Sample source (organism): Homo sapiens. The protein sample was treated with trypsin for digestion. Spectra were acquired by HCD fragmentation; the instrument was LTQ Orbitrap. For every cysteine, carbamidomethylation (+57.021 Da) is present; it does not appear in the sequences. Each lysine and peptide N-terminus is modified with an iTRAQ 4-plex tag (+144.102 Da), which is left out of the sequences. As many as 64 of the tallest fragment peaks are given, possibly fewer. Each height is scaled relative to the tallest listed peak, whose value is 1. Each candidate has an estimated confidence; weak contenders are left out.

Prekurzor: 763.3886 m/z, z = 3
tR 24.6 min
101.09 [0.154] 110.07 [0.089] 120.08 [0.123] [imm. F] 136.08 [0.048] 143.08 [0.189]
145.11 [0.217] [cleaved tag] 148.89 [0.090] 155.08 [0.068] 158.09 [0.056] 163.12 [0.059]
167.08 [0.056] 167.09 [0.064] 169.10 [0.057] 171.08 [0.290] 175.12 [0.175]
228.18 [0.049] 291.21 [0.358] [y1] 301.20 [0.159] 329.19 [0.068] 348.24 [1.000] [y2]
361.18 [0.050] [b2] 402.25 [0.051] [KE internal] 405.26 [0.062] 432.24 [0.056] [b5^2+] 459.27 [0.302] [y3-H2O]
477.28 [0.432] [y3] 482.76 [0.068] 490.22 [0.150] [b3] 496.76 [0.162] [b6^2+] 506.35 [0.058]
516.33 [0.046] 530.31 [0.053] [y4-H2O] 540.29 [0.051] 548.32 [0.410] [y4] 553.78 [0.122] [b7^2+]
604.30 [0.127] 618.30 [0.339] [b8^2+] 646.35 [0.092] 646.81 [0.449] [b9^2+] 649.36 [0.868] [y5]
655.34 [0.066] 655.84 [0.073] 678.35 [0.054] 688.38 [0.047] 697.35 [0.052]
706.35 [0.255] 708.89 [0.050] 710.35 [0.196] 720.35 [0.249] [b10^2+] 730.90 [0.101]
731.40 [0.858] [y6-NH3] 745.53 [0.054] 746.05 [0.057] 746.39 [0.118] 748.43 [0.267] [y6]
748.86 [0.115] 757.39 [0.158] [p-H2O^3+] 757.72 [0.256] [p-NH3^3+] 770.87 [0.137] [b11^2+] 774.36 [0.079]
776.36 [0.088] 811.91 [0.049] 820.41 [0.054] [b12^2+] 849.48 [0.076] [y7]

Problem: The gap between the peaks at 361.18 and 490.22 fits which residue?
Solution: Gap of 129.04 observed, consistent with residue mass 129.04 for glutamate (E).

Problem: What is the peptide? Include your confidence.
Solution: SEETKENEGFTVTAEGK [99%]

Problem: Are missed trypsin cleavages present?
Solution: Missed cleavages: 1; C-terminal to K5.

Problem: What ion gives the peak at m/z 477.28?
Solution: The peak at m/z 477.28 comes from y3, that is, the last 3 residues (EGK), charge 1+.